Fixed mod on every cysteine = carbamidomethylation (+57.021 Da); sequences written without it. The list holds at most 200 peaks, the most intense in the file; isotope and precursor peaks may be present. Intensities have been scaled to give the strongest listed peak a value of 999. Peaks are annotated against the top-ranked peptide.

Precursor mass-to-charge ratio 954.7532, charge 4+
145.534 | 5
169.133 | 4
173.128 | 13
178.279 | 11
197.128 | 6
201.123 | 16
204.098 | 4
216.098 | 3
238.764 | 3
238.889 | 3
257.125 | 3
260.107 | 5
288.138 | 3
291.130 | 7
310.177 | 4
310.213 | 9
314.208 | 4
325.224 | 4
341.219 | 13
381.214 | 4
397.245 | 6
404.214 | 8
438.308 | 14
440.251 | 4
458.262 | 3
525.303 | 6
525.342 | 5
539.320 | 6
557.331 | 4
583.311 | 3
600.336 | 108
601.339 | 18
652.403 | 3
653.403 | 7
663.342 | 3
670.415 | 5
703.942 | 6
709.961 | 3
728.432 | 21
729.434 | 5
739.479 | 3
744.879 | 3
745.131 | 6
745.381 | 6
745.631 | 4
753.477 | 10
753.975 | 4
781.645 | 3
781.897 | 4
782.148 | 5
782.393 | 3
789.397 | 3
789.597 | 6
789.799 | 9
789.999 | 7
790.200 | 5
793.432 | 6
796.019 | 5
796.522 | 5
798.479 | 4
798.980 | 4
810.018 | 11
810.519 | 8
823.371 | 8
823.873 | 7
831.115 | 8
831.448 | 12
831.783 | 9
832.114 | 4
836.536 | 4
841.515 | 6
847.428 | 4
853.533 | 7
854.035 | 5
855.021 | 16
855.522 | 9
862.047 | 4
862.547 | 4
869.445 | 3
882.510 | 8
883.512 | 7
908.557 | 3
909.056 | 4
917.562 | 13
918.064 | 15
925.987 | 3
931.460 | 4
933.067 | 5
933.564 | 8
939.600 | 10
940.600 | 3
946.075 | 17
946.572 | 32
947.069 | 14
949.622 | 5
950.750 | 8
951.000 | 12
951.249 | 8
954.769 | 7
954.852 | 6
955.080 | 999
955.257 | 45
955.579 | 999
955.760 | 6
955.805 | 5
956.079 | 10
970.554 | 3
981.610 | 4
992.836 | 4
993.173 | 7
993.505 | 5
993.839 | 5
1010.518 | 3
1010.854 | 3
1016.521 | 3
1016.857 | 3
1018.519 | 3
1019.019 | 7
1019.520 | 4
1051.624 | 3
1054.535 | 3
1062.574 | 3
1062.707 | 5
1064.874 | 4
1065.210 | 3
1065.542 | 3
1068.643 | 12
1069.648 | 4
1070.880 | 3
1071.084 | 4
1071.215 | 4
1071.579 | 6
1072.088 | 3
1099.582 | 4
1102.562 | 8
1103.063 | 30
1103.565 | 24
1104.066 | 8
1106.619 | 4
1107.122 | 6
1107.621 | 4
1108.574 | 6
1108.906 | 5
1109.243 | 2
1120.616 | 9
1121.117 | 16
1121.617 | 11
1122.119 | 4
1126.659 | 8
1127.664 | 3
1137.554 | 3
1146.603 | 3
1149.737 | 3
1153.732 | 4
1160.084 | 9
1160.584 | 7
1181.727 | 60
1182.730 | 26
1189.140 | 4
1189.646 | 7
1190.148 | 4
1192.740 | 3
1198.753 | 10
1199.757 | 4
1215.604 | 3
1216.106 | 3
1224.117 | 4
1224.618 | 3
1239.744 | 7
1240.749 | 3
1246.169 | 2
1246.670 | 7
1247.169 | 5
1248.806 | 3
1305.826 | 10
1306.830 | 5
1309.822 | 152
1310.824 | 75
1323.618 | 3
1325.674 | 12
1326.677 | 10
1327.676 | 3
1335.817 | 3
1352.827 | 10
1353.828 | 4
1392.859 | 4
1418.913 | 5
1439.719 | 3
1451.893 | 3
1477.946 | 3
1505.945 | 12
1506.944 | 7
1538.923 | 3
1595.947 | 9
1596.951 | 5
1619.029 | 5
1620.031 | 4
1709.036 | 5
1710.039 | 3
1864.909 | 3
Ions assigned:
mz,ion
310.177,y2
381.214,y3
663.342,y11++
831.115,b22+++
831.448,b22+++ iso1
831.783,b22+++ iso2
832.114,b22+++ iso3
1062.574,b19-NH3++
1071.084,b19++
1071.579,b19++ iso1
1072.088,b19++ iso2
1099.582,y9
1103.063,y19++
1103.565,y19++ iso1
1104.066,y19++ iso2
1120.616,b20++
1121.117,b20++ iso1
1121.617,b20++ iso2
1122.119,b20++ iso3
1189.140,b21++
1189.646,b21++ iso1
1190.148,b21++ iso2
1246.169,b22++
1246.670,b22++ iso1
1247.169,b22++ iso2
1325.674,y11
1326.677,y11 iso1
1327.676,y11 iso2
1439.719,y12
Shortlist:
1) LVASLWGAERCLRVLESVTVHNPENQSYLIAYK: 0.90
Precursor error: +0.2 ppm
Explained intensity: 6%
Backbone bonds with an ion: 8 of 32
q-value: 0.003
Observed mass: 3814.984 Da
Stretches of unproven order: L1-V14, L15-T19, P23-E24, N25-I30, Y32-K33

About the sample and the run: Species in the dataset: Homo sapiens and Mus musculus. Conditions of this sample: genotype: JMJD5 catalytically dead mutant. The peptides come from proteins digested with trypsin. Instrument and fragmentation method: Orbitrap Fusion Lumos, HCD.